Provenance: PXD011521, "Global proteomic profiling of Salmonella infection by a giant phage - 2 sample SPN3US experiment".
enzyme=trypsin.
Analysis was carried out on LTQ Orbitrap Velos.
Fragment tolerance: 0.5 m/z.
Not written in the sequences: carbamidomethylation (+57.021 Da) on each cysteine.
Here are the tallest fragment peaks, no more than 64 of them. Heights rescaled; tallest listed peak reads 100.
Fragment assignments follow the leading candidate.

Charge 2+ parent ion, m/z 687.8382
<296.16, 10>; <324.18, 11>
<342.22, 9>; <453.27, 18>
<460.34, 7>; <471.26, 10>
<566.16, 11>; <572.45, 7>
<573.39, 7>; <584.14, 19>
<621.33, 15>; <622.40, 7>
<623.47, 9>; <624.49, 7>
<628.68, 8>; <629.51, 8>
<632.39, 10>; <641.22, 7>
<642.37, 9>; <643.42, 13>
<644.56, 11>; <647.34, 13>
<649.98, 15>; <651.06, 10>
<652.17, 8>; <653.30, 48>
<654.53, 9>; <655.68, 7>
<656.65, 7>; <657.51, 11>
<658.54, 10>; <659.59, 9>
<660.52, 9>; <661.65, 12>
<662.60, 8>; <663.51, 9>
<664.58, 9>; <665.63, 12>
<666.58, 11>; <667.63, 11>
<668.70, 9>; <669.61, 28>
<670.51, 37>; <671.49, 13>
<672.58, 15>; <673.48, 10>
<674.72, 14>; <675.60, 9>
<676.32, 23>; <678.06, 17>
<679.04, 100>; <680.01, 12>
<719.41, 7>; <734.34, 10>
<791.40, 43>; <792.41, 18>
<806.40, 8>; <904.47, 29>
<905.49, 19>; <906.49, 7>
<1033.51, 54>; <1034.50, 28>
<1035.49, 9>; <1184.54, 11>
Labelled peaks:
621.33 → y5
734.34 → y6 +L
791.40 → y7 +G
904.47 → y8 +L
1033.51 → y9 +E
342.22 → b2 +(ac)-WL
471.26 → b3 +E
641.22 → b5 +LG
324.18 → b2-H2O
453.27 → b3-H2O
679.04 → precursor-H2O^2
622.40 → y5 isotope
792.41 → y7 isotope
905.49 → y8 isotope
1034.50 → y9 isotope
Best match: (ac)-WLELGLTDEEK
Certainty: 80%